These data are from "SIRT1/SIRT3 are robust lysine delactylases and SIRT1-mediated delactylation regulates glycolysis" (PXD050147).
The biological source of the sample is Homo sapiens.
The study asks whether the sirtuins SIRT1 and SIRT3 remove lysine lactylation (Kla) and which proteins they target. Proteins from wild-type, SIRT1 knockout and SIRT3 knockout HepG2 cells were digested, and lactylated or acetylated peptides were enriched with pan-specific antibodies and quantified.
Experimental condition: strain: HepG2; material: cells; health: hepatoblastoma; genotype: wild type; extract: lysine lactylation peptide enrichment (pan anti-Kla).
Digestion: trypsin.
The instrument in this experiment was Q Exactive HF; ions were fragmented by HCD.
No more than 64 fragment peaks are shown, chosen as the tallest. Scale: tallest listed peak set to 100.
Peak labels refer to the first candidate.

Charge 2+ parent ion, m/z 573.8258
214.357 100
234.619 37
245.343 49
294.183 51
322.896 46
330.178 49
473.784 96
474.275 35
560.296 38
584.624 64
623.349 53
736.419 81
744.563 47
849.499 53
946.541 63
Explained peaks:
y_2 +FK 294.18
y_4 +K(+72.02)E 623.35
y_5 +L 736.42
y_6 +I 849.50
y_7(2+) +P 473.78
Suggested sequence: EAPILK(+72.02)EFK
Assignment confidence: likely
Measured neutral mass: 1145.637 Da